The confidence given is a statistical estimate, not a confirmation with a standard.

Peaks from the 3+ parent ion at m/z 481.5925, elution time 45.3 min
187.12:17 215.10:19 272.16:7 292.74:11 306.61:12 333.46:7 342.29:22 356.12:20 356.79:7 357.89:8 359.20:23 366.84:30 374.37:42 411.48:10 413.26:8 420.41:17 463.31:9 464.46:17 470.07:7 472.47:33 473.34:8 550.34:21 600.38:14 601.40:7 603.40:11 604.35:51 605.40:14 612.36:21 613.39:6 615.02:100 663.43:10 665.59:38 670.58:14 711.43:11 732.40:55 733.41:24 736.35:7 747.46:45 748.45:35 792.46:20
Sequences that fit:
1) ITVNSPVQGDVWK (confidence 0.99)
Modifications: none
Calculated monoisotopic mass: 1441.7565 Da
Precursor mass error: -0.6 ppm
Bonds covered: 6 of 12
Measured neutral mass: 1441.756 Da
Order not fixed by the main ion series: V3-P6, G9-V11, W12-K13
Marked peaks: 187.12 (a2+), 215.10 (b2+), 306.61 (b6++), 333.46 (y2+), 356.12 (b7++), 357.89 (y6-H2O++), 366.84 (y6++), 420.41 (b8++), 604.35 (y5+), 605.40 (y5+ 13C), 612.36 (b6+), 613.39 (b6+ 13C), 615.02 (y11++), 665.59 (y12++), 711.43 (b7+), 732.40 (y6+), 733.41 (y6+ 13C)

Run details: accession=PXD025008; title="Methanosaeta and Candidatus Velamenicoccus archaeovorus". The sample: run type: fraction series; organism: Methanosaeta and Candidatus Velamenicoccus archaeovorus (enrichment culture); material: cells; medium: methanogenic medium with limonene as carbon source; extract: 10 000 S pellet (10kS cells); fraction: gel slice 01. The proteins had been digested by trypsin. Fragmentation was carried out by CID, with LTQ Orbitrap Velos as the instrument. MS2 resolution: low (0.5 m/z tolerance).